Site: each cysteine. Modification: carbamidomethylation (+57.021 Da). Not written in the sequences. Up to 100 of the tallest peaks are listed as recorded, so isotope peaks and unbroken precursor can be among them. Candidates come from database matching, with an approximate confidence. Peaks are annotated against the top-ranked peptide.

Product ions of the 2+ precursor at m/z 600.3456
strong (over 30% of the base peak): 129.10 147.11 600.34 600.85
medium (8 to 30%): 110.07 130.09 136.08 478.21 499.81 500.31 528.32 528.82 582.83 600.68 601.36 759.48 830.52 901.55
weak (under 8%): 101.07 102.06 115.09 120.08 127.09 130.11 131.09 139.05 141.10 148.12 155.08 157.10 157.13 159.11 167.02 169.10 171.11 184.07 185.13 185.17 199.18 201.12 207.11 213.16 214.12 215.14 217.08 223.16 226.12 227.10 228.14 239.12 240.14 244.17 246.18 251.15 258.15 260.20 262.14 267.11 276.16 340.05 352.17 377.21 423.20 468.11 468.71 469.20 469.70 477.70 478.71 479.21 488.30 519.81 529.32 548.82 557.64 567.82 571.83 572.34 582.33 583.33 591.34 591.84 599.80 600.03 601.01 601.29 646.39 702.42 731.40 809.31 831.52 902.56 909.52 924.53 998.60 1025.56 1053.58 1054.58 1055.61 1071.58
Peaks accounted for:
| m/z | ion |
|---|---|
| 147.11 | y1 +K |
| 276.16 | y2 +E |
| 377.21 | y3 +T |
| 646.39 | y5 +RL |
| 759.48 | y6 +L |
| 830.52 | y7 +A |
| 901.55 | y8 +A |
| 998.60 | y9 +P |
| 499.81 | y9^2+ |
| 528.32 | y10^2+ +G |
| 571.83 | y11^2+ +S |
| 924.53 | b10 |
| 1053.58 | b11 +E |
| 129.10 | y1-H2O |
| 130.09 | y1-NH3 |
| 258.15 | y2-H2O |
| 519.81 | y10-NH3^2+ |
| 184.07 | b3-H2O |
| 352.17 | b5-H2O |
| 423.20 | b6-H2O |
| 591.34 | parent-H2O^2+ |
| 600.34 | parent^2+ |
| 127.09 | internal GP-CO |
| 141.10 | internal PA-CO |
| 155.08 | internal GP |
| 157.13 | internal AL-CO |
| 169.10 | internal PA |
| 185.13 | internal AL |
| 215.14 | internal LT |
| 226.12 | internal GPA |
| 240.14 | internal PAA |
| 102.06 | imm. E |
| 130.11 | y1-H2O isotope |
| 131.09 | y1-NH3 isotope |
| 148.12 | y1 isotope |
| 500.31 | y9^2+ isotope |
| 528.82 | y10^2+ isotope |
| 529.32 | y10^2+ 2nd isotope |
| 572.34 | y11^2+ isotope |
| 591.84 | parent-H2O^2+ isotope |
| 600.85 | parent^2+ isotope |
| 831.52 | y7 isotope |
| 902.56 | y8 isotope |
| 1054.58 | b11 isotope |
Candidates: {"GSGPAALRLTEK": 0.99}
Formula: C51H90N16O17
Theoretical neutral mass: 1198.6670 Da
Mass error: +8.0 ppm
Explained intensity: 66%
Backbone bonds with an ion: 10 of 11
Protein match: Mannosyl-oligosaccharide 1,2-alpha-mannosidase IA (MAN1A1, P33908)
Protein positions: 30-41

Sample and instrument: This one is from Homo sapiens. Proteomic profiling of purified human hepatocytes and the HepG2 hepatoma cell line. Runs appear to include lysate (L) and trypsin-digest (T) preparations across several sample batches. Digest: trypsin. Fragmentation technique: HCD.